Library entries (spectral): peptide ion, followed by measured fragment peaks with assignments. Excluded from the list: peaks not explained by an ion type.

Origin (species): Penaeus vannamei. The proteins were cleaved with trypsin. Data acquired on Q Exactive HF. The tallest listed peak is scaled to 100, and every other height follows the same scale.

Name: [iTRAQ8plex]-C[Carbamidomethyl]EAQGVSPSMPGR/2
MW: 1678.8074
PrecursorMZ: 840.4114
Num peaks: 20
112.087 17 R-17 immonium
175.119 100 y(1)
312.167 60 y(3)-17
329.194 86 y(3)
437.244 17 a(1)
465.242 54 b(1)
566.290 15 a(2)
594.284 56 b(2)
644.317 60 y(6)
665.321 40 b(3)
731.353 67 y(7)
793.375 36 b(4)
830.425 16 y(8)
850.393 32 b(5)
887.443 60 y(9)
949.468 35 b(6)
1015.495 34 y(10)
1036.495 28 b(7)
1086.537 60 y(11)
1215.579 34 y(12)
Probability correct: 0.99

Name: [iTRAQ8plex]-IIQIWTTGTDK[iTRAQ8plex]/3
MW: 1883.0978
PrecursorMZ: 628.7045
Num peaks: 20
101.072 17 Q immonium
159.077 8 TG internal
159.091 100 W immonium
242.150 12 IQ internal
305.208 31 whole tag
390.296 9 a(1)
418.292 85 b(1)
451.314 70 y(1)
531.377 42 b(2)
566.342 25 y(2)
659.435 92 b(3)
667.386 14 y(3)
706.397 8 y(4)-18
724.412 28 y(4)
744.523 7 a(4)
772.518 49 b(4)
807.442 7 y(5)-18
825.456 19 y(5)
926.509 19 y(6)
958.595 7 b(5)
Probability correct: 0.99